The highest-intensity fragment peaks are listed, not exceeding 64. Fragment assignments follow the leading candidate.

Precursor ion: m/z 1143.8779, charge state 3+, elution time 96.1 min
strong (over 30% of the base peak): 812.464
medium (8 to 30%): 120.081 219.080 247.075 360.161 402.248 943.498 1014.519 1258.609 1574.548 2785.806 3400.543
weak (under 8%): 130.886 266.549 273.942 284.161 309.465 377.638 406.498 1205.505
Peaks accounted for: 120.081 = immonium F; 219.080 = a2+; 247.075 = b2+; 360.161 = b3+; 402.248 = y3+; 812.464 = y7+; 943.498 = y8+; 1258.609 = y11+
ID: DMIFEFGNDGFAGILQDTSLDEAMPLAENLR (confidence 60%); or another sequence or form (confidence 40%)

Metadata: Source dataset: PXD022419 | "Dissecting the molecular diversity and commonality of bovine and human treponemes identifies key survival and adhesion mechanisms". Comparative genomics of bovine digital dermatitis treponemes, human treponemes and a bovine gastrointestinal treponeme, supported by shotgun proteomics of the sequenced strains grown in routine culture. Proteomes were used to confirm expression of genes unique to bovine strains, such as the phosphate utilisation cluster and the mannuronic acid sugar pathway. Recorded for this sample: material: cell pellet. Proteolysis was carried out with trypsin. Run on Q Exactive.